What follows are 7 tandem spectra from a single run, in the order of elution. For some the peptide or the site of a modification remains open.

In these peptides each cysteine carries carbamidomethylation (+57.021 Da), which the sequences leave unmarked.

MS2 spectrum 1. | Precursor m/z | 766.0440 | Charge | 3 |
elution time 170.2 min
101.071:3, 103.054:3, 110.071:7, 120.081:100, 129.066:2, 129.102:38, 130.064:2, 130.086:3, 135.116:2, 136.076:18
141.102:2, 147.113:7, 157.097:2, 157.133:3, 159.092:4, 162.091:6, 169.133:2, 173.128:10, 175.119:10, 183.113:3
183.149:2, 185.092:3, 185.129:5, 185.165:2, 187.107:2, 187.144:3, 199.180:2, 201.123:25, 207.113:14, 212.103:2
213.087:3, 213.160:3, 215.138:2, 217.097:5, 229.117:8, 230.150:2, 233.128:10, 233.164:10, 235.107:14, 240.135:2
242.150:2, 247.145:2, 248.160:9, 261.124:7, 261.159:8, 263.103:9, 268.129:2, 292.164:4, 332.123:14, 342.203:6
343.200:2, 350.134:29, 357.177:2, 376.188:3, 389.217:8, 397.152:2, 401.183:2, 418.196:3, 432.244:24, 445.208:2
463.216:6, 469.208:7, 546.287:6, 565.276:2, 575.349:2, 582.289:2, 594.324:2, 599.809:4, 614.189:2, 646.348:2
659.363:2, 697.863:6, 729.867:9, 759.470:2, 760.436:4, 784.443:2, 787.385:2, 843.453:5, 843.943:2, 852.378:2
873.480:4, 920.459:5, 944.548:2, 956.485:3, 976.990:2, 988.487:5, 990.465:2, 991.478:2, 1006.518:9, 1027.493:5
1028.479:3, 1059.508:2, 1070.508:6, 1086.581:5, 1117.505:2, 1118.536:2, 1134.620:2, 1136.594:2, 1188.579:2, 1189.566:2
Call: FSDFLLDPYKYM(ox)TLNPSTK (probable)
Mods: oxidation on M12 | Mass error: -1.4 ppm | From protein: Tyrosine-protein kinase BAZ1B (BAZ1B, Q9UIG0) | Residues whose order the peaks leave open: F1-S2, F4-L6, P8-Y9, Y11-L14, P16-S17
Explained peaks:
- immonium F, 120.081
- y1-H2O+, 129.102
- b3+, 350.134
- internal LD-CO, 201.123
- y4+, 432.244
- immonium Y, 136.076
- a2+, 207.113
- b2+, 235.107
- b3-H2O+, 332.123
- internal PY-CO, 233.128
- internal FL-CO, 233.164
- y12++, 729.867
- internal DF, 263.103
- y2+, 248.160
- y9-CH4SO+, 1006.518
- internal FL, 261.159
- internal LD, 229.117
- internal PYK, 389.217
- y1+, 147.113
- internal PY, 261.124
- internal LLD, 342.203
- y5+, 546.287
- y12-CH4SO++, 697.863
- internal SDFL, 463.216
- y9+, 1070.508
- y8-CH4SO+, 843.453
- b2-H2O+, 217.097
- internal YK, 292.164
- y10++, 599.809
- y3-H2O++, 159.092
- internal DP, 213.087
- y1-NH3+, 130.086
- internal TL-CO, 187.144
- internal PS, 185.092
- internal DFL, 376.188
- y10-CH4SO+, 1134.620
- y13++, 787.385
- internal PS-CO, 157.097
- y2-H2O+, 230.150
- internal TL, 215.138
- internal NP, 212.103

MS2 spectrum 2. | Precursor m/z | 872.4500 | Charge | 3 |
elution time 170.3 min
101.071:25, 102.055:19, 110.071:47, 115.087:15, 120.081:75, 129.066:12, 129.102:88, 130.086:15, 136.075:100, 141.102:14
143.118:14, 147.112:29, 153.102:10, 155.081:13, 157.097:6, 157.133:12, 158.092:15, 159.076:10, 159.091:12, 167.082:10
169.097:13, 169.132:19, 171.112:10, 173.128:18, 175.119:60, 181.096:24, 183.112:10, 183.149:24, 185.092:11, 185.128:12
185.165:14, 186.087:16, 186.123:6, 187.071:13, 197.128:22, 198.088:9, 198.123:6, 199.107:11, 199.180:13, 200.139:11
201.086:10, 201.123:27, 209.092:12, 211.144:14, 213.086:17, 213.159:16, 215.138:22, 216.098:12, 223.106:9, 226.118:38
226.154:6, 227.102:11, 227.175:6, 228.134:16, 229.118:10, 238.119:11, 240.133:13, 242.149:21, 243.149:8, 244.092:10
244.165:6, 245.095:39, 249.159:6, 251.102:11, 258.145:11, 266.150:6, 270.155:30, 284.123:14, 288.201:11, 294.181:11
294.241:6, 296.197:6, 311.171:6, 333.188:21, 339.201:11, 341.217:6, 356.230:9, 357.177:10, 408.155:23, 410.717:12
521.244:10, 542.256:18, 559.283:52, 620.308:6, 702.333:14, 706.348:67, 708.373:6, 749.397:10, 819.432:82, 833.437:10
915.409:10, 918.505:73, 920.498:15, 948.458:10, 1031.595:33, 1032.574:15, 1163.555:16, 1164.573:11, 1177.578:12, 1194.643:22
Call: NKLQSYVDAGTPM(ox)YLVIFPEGTR (probable)
Mods: oxidation on M13 | Mass error: +6.9 ppm | From protein: 1-acyl-sn-glycerol-3-phosphate acyltransferase epsilon (AGPAT5, Q9NUQ2) | Residues whose order the peaks leave open: N1-K2, Q4-V7, D8-T11, P12-M13, P19-E20, G21-T22
Explained peaks:
- immonium Y, 136.075
- y7+, 819.432
- immonium F, 120.081
- y8+, 918.505
- y6+, 706.348
- y1+, 175.119
- y5+, 559.283
- b2-NH3+, 226.118
- y9+, 1031.595
- immonium Q, 101.071
- internal PM(ox)Y, 408.155
- y10+, 1194.643
- y3+, 333.188
- immonium E, 102.055
- y5-NH3+, 542.256
- y1-NH3+, 158.092
- internal PEG, 284.123
- b13-H2O++, 702.333
- b11+, 1177.578
- b3-NH3+, 339.201
- b7+, 833.437
- internal PM(ox)YL, 521.244
- internal DAG, 244.092
- b3+, 356.230
- y4-NH3++, 223.106
- b2+, 243.149
- internal PM(ox)YLV, 620.308

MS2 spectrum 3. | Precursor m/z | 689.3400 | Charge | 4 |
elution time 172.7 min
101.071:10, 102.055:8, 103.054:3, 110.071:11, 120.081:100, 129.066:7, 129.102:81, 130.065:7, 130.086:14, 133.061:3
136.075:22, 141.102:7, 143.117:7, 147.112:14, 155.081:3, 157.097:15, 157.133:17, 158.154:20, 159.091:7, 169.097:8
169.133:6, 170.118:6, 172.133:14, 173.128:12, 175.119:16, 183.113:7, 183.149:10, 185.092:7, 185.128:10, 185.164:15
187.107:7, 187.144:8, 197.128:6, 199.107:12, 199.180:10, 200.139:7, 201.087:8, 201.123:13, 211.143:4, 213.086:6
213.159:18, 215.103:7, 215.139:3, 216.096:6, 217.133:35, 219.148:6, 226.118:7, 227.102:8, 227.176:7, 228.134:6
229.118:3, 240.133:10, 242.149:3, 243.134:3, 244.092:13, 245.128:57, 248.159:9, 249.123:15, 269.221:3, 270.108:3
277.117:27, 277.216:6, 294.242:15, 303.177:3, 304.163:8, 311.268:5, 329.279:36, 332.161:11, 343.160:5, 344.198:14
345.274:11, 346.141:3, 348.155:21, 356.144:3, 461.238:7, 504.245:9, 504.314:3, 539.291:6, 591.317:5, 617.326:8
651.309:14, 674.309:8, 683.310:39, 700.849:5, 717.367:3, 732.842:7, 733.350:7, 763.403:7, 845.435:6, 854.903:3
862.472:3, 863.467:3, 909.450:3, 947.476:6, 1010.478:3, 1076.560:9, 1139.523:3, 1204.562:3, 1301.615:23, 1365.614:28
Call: GVFEAIVDQSPFVPEETM(ox)EEQKTK (probable)
Mods: oxidation on M18 | Mass error: +7.4 ppm | From protein: Ribosomal RNA processing protein 1 homolog B (RRP1B, Q14684) | Residues whose order the peaks leave open: G1-V2, E4-A5, V7-S10, P11-F12, P14-E15, T17-E20, Q21-K22
Explained peaks:
- immonium F, 120.081
- a2+, 129.102
- y11++, 683.310
- y11+, 1365.614
- y11-CH4SO+, 1301.615
- internal FEA, 348.155
- b2+, 157.097
- y1+, 147.112
- y1-NH3+, 130.086
- y11-CH4SO++, 651.309
- internal PFV, 344.198
- internal SPF, 332.161
- immonium Q, 101.071
- y2+, 248.159
- b5+, 504.245
- y11-H2O++, 674.309
- b6+, 617.326
- immonium E, 102.055
- b3+, 304.163
- y12++ isotope, 733.350
- y12++, 732.842
- internal FEAI, 461.238
- y7-CH4SO+, 845.435
- internal VDQ, 343.160
- y12-CH4SO++, 700.849
- internal PEE, 356.144
- y8+, 1010.478
- y9+, 1139.523
- y10-CH4SO+, 1204.562
- y4+, 504.314
- y14++, 854.903

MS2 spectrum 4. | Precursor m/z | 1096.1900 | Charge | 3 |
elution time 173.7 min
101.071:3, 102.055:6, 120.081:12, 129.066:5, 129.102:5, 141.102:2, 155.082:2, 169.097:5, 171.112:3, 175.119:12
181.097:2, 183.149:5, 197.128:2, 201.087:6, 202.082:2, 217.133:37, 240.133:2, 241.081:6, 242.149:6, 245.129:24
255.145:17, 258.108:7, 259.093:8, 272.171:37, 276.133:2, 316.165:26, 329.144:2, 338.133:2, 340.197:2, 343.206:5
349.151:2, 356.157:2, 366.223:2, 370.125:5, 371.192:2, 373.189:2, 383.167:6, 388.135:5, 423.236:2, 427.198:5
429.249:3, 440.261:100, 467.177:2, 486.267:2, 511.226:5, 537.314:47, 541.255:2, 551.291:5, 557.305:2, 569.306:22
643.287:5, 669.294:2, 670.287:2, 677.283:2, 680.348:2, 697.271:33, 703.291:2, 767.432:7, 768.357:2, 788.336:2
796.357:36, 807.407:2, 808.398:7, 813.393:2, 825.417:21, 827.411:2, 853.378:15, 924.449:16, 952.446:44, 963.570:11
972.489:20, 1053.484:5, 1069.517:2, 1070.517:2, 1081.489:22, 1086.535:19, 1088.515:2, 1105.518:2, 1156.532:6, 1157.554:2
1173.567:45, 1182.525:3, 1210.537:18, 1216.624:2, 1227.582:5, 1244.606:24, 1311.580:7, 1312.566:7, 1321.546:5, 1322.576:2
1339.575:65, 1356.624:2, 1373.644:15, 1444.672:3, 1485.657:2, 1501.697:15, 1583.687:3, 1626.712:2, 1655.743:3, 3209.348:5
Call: QRDQGEVGVEEEPFALGAEASNFQQEPAPR via the M+1 peak (probable)
Mods: none | From protein: Synaptopodin (SYNPO, Q8N3V7) | Residues whose order the peaks leave open: Q1-V7, G8-E11, P13-L16
Explained peaks:
- y4+, 440.261
- b12-NH3+, 1339.575
- y10+, 1173.567
- b9-NH3+, 952.446
- y2+, 272.171
- internal PF-CO, 217.133
- b7-NH3+, 796.357
- internal PFA, 316.165
- y11+, 1244.606
- internal PF, 245.129
- y5+, 569.306
- b10-NH3+, 1081.489
- y7+, 825.417
- y8+, 972.489
- y9+, 1086.535
- b11-NH3+, 1210.537
- y2-NH3+, 255.145
- b8-NH3+, 853.378
- y12+, 1373.644
- y14+, 1501.697
- immonium F, 120.081
- y1+, 175.119
- internal EE, 259.093
- internal QE, 258.108
- y7-NH3+, 808.398
- internal AE, 201.087
- b3-NH3+, 383.167
- internal ALG, 242.149
- internal EE-H2O, 241.081
- immonium E, 102.055
- y10-NH3+, 1156.532
- b8-NH3++, 427.198
- internal EEE, 388.135
- y5-H2O+, 551.291
- internal GA, 129.066
- y3+, 343.206
- b11+, 1227.582
- b4-NH3+, 511.226
- internal EEE-H2O, 370.125
- internal PA, 169.097
- internal PFAL, 429.249
- b14-NH3+, 1583.687
- y13+, 1444.672
- a1+, 101.071
- internal LG, 171.112
- internal LGAE, 371.192
- internal PA-CO, 141.102
- b12-NH3++, 670.287
- internal GAEA, 329.144
- b22++, 1157.554
- y9-NH3+ isotope, 1070.517
- b6-NH3++, 349.151
- y4-NH3+, 423.236
- y7-H2O+, 807.407
- b12+, 1356.624
- y6-NH3+, 680.348
- internal SN, 202.082
- y9-NH3+, 1069.517
- internal FQ, 276.133
- internal PFALGA, 557.305
- b7+, 813.393
- b10-NH3++, 541.255

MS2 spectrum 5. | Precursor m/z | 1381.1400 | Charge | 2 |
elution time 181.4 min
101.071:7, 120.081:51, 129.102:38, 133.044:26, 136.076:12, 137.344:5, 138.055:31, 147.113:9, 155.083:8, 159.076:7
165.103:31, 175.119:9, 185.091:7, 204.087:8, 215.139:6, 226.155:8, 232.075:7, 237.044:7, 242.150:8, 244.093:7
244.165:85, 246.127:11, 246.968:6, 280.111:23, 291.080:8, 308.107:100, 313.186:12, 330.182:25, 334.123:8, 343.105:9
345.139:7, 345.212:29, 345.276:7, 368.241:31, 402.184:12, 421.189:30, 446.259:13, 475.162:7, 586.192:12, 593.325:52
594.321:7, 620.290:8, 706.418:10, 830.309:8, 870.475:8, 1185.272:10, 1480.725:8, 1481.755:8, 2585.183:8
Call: FCIQACNEAGEGPLSQEYIFTTPK via the M+1 peak (likely); else FCIQACNEAGEGPLSQ(deam)EYIFTTPK (unlikely)
From protein: Fibronectin type-III domain-containing protein 3A (FNDC3A, Q9Y2H6)
Explained peaks for the first candidate:
- b2+, 308.107
- y2+, 244.165
- y5+, 593.325
- immonium F, 120.081
- y1-H2O+, 129.102
- b3+, 421.189
- y3+, 345.212
- immonium C(cam), 133.044
- a2+, 280.111
- y4+, 446.259
- immonium Y, 136.076
- internal IQA, 313.186
- y6+, 706.418
- y1+, 147.113
- internal GP, 155.083
- internal IQ, 242.150
- y2-H2O+, 226.155
- b5+, 620.290
- internal AC, 232.075
- internal SQE, 345.139
- internal NE, 244.093
- immonium Q, 101.071
- internal ACNE, 475.162

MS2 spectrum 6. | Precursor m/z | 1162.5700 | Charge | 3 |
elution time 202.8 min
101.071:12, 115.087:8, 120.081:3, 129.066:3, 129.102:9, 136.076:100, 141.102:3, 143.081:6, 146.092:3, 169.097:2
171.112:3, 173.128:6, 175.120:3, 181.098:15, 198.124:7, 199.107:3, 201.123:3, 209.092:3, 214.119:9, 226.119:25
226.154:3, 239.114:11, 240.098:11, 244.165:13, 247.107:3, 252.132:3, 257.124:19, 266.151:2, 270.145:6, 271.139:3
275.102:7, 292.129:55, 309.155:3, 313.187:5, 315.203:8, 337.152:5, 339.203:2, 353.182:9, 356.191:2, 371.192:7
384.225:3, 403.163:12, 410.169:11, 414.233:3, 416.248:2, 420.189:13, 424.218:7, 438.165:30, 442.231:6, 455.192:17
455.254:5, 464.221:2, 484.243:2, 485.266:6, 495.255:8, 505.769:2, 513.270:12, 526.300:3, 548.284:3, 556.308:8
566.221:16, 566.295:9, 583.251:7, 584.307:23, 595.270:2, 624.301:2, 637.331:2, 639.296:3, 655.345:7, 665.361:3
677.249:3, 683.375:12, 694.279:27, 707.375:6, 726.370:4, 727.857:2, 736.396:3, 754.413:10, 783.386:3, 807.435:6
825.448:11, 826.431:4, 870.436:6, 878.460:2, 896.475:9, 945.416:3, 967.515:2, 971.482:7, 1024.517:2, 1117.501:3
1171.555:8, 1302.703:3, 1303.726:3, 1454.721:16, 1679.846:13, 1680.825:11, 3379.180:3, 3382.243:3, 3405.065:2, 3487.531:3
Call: QYYQQPTATAAAVAAAAQPQPSVAETYYQTAPK via the M+1 peak (possible); else QYYQQ(deam)PTATAAAVAAAAQPQPSVAETYYQTAPK (unlikely); else QYYQQPTATAAAVAAAAQ(deam)PQPSVAETYYQTAPK (unlikely); else QYYQQPTATAAAVAAAAQPQ(deam)PSVAETYYQTAPK (unlikely)
From protein: Zinc finger RNA-binding protein (ZFR, Q96KR1)
Explained peaks for the first candidate:
- immonium Y, 136.076
- b2+, 292.129
- b3-NH3+, 438.165
- b5-NH3+, 694.279
- internal QP, 226.119
- internal QQ, 257.124
- b3+, 455.192
- b4-NH3+, 566.221
- y13+, 1454.721
- internal PT-H2O, 181.098
- y2+, 244.165
- internal YQQ, 420.189
- a1+, 101.071
- internal PTATAA, 513.270
- internal AAA, 214.119
- y1-H2O+, 129.102
- internal AA-CO, 115.087
- y3+, 315.203
- y10+, 1171.555
- b2-NH3+, 275.102
- b4+, 583.251
- internal PTAT, 371.192
- y8+, 971.482
- internal QP-CO, 198.124
- internal PTA, 270.145
- internal PTATA, 442.231
- internal AA, 143.081
- y6+, 707.375
- y7+, 870.436
- internal AAAV, 313.187
- internal PTA-H2O, 252.132
- internal PT, 199.107
- y2-H2O+, 226.154
- internal AP-CO, 141.102
- internal AV, 171.112
- y5-H2O+, 526.300
- internal AAQ, 271.139
- y4+, 416.248
- y13++, 727.857
- internal PSVAE, 484.243
- internal AP, 169.097

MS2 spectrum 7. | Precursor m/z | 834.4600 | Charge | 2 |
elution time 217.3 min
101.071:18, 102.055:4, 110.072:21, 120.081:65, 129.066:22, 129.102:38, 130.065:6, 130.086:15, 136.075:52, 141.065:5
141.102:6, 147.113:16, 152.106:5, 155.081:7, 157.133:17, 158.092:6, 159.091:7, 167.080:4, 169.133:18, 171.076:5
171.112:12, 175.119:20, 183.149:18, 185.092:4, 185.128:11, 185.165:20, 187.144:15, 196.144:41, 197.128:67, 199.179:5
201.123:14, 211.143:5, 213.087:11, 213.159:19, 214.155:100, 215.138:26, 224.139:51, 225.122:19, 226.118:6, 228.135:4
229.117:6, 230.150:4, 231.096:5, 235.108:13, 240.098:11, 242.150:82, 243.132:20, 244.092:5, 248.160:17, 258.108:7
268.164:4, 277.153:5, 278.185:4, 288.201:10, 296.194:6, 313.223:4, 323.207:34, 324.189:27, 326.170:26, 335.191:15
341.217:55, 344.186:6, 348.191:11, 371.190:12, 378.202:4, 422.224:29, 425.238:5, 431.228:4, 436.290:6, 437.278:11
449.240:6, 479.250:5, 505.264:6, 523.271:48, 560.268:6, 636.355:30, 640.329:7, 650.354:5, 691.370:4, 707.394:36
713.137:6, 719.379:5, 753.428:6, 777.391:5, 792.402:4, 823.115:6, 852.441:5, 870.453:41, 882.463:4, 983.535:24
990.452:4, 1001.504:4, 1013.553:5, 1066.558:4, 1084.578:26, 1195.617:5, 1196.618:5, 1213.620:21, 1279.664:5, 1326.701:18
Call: QLVLETLYALTSSTK via the M+1 peak (probable)
Mods: none | From protein: DnaJ homolog subfamily C member 13 (DNAJC13, O75165) | Residues whose order the peaks leave open: Q1-L2
Explained peaks:
- a2+, 214.155
- b2+, 242.150
- internal TL-H2O, 197.128
- b3+, 341.217
- immonium Y, 136.075
- b2-H2O+, 224.139
- y5+, 523.271
- y8+, 870.453
- y1-H2O+, 129.102
- y7+, 707.394
- b3-H2O+, 323.207
- y6+, 636.355
- y4+, 422.224
- b3-NH3+, 324.189
- internal TL, 215.138
- y10+, 1084.578
- y9+, 983.535
- y11+, 1213.620
- internal LV-CO, 185.165
- internal LE, 243.132
- internal LV, 213.159
- b2-NH3+, 225.122
- y12+, 1326.701
- a1+, 101.071
- y2+, 248.160
- internal AL-CO, 157.133
- y1+, 147.113
- y1-NH3+, 130.086
- internal TL-CO, 187.144
- y3+, 335.191
- internal YA, 235.108
- internal LYA, 348.191
- b4-NH3+, 437.278
- internal AL, 185.128
- internal ET-H2O, 213.087
- internal TLYA, 449.240
- b4-H2O+, 436.290
- y5-H2O+, 505.264
- b9-H2O+, 1013.553
- internal LY, 277.153
- y11-H2O+ isotope, 1196.618
- y8-H2O+, 852.441
- internal ET, 231.096
- y11-H2O+, 1195.617
- internal TLY, 378.202
- immonium E, 102.055
- a3+, 313.223
- y2-H2O+, 230.150

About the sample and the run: Sample organism: Homo sapiens. Sample conditions: strain: primary human umbilical vein endothelial cells (HUVEC); material: cells; extract: nuclear protein fraction; treatment: untreated control; method: Q Exactive, data-dependent label-free. Digested with trypsin. The data were collected using HCD fragmentation.